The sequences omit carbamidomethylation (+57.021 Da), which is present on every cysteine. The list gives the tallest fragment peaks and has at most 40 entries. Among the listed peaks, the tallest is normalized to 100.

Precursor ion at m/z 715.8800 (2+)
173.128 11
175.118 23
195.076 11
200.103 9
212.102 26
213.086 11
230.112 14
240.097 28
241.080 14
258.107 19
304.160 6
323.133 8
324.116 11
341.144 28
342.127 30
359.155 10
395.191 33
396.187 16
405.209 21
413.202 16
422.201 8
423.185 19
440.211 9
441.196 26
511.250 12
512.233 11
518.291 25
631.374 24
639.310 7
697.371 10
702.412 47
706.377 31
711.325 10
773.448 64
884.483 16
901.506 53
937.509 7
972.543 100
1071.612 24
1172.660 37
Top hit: QETVAQAALLTER picked at isotope +1
P(correct): 0.90
Other candidates: n/a
Mods: none | Chemical formula: C60H104N18O22 | Calculated mass: 1428.7573 Da | Bond coverage: 11 of 12 | From protein: Kinesin-like protein KIFC1 (KIFC1, Q9BW19) | Position in protein: 274-286 | Taxon: Homo sapiens | Neutral mass: 1429.745 Da (M+1 peak) | Residues whose order the peaks leave open: Q1-E2
Annotation:
972.543  y9
773.448  y7
901.506  y8
702.412  y6
1172.660  y11
706.377  parent-H2O²⁺
342.127  b3-NH3
341.144  b3-H2O
240.097  b2-H2O
441.196  b4-NH3
518.291  y4
631.374  y5
1071.612  y10
175.118  y1
405.209  y3
258.107  b2
884.483  y8-NH3
241.080  b2-NH3
230.112  a2
511.250  b5-H2O
512.233  b5-NH3
711.325  b7-NH3
359.155  b3
440.211  b4-H2O
200.103  internal AQ
639.310  b6-H2O
304.160  y2

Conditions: The sample under study is from Homo sapiens. Digestion of the proteins employed trypsin. Fragmentation used: HCD.